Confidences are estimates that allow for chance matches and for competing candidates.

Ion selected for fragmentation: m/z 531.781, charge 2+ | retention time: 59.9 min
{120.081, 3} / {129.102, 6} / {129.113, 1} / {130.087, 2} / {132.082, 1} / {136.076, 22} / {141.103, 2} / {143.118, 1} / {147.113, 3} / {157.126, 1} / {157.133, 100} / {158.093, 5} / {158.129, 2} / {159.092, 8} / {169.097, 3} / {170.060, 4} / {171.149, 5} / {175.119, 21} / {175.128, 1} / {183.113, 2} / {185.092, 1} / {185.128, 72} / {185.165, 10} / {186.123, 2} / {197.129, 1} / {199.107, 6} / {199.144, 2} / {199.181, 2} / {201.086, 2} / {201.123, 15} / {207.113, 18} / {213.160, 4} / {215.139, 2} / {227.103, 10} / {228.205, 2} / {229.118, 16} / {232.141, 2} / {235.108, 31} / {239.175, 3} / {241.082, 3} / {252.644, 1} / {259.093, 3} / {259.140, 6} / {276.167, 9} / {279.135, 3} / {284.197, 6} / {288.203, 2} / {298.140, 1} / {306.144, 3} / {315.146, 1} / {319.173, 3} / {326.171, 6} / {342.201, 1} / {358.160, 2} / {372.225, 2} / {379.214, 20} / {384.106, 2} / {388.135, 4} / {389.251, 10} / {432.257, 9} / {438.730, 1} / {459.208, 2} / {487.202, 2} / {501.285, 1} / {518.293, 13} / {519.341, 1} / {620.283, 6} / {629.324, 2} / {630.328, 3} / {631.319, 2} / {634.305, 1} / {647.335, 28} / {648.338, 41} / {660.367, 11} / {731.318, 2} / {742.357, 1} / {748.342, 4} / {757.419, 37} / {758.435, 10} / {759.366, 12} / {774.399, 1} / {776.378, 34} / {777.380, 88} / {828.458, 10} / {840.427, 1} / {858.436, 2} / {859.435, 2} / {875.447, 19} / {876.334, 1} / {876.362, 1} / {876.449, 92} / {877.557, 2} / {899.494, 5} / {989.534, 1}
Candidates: {"YAAPEVISGR": 0.99}
Modified residues: none
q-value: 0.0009
Precursor neutral mass: 1061.547 Da
Peptide ends: one end was not made by the enzyme
Fragment annotation: y_7 (757.42), b_2 (235.11), imm Y (136.08), y_1 (175.12), y_7(2+) (379.21), a_2 (207.11), y_6 (660.37), y_8 (828.46), y_4 (432.26), PEV internal (326.17), y_1-NH3 (158.09), y_9 (899.49), b_3 (306.14), y_3 (319.17), y_2 (232.14), EVI internal (342.20), APE internal (298.14), imm R (129.11)

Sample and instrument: Taxonomy: Homo sapiens. Conditions of this sample: strain: MOLM-14; material: cells; genotype: NRAS G12C; extract: multiplexed kinase inhibitor bead enrichment. The peptides result from digestion with trypsin. Recorded with HCD fragmentation (instrument: Q Exactive HF).